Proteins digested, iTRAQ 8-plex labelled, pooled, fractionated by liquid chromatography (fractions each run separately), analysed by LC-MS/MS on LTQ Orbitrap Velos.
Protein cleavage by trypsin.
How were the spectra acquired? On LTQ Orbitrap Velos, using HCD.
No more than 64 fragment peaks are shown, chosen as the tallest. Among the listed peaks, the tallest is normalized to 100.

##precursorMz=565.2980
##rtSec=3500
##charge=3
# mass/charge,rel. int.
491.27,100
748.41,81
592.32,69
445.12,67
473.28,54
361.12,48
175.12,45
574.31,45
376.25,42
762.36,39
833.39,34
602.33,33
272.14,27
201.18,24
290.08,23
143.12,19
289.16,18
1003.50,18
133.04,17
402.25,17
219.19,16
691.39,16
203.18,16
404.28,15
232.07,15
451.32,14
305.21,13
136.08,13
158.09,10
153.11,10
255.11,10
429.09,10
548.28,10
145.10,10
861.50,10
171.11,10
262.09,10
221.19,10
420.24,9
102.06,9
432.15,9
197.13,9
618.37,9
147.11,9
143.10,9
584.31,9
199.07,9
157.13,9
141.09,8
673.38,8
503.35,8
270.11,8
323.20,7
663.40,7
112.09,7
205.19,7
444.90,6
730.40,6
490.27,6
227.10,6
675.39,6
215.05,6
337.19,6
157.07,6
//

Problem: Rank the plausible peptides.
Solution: (+304.21)-ADTVGLAC(+57.02)EAINR (99%)

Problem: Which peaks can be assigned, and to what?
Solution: immonium E = 102.06, immonium R-NH3 = 112.09, immonium C(cam) = 133.04, internal GL-CO = 143.12, y(1)-NH3 = 158.09, internal GL = 171.11, y(1) = 175.12, internal AC(+57.02) = 232.07, internal C(+57.02)E-CO = 262.09, y(2)-NH3 = 272.14, y(2) = 289.16, internal C(+57.02)E = 290.08, tag ion = 305.21, internal AC(+57.02)E = 361.12, b(1) = 376.25, y(3) = 402.25, internal AC(+57.02)EA = 432.15, y(4) = 473.28, b(2) = 491.27, b(3)-H2O = 574.31, y(5)-H2O = 584.31, b(3) = 592.32, y(5) = 602.33, a(4) = 663.40, b(4)-H2O = 673.38, b(4) = 691.39, b(5)-H2O = 730.40, b(5) = 748.41, y(6) = 762.36, y(7) = 833.39, b(6) = 861.50, y(9) = 1003.50

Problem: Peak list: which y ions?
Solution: y1, y2, y3, y4, y5, y6, y7 and y9.

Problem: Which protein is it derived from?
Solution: DnaJ heat shock protein family (Hsp40) member C13 (Dnajc13, A0A8I6AFJ7, Rattus norvegicus), residues 2111 to 2123.

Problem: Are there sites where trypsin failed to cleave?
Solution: No, none.

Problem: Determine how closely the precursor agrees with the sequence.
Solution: With a calculated m/z of 565.2997, the error comes to -2.9 ppm.